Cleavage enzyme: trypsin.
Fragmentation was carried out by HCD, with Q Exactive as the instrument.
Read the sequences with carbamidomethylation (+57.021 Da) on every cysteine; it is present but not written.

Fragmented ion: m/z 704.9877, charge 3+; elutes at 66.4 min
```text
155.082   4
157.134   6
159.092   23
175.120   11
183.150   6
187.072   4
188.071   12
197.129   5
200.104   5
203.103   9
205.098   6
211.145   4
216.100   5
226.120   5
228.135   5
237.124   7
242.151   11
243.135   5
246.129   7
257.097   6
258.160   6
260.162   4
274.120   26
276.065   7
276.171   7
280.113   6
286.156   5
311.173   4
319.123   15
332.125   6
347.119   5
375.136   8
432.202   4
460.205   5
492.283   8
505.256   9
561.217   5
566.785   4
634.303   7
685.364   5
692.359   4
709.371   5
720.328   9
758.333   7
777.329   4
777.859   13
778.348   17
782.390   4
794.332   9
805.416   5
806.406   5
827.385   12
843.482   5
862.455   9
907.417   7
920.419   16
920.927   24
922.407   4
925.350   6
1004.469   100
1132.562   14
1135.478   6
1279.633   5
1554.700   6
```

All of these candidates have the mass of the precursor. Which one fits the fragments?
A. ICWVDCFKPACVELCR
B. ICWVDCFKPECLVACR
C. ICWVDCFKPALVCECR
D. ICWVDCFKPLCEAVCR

ICWVDCFKPLCEAVCR, listed as D. b and y ion matches: 13 for A, 14 for B, 13 for C and 16 for D.

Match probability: 0.99
Labelled peaks: 175.12 = y1 +R | 505.26 = y4 +AVC | 634.30 = y5 +E | 794.33 = y6 +C | 907.42 = y7 +L | 1004.47 = y8 +P | 1132.56 = y9 +K | 566.79 = y9^2 | 1279.63 = y10 +F | 720.33 = y11^2 +C | 1554.70 = y12 +D | 777.86 = y12^2 | 827.39 = y13^2 +V | 920.42 = y14^2 +W | 274.12 = b2 +IC | 460.21 = b3 +W | 246.13 = a2 | 432.20 = a3 | 183.15 = internal PL-CO | 211.15 = internal PL | 258.16 = internal WV-CO | 276.07 = internal DC | 276.17 = internal FK | 286.16 = internal WV | 319.12 = internal CW-CO | 347.12 = internal CW | 375.14 = internal VDC | 561.22 = internal CWVD | 159.09 = immonium W | 920.93 = y14^2 13C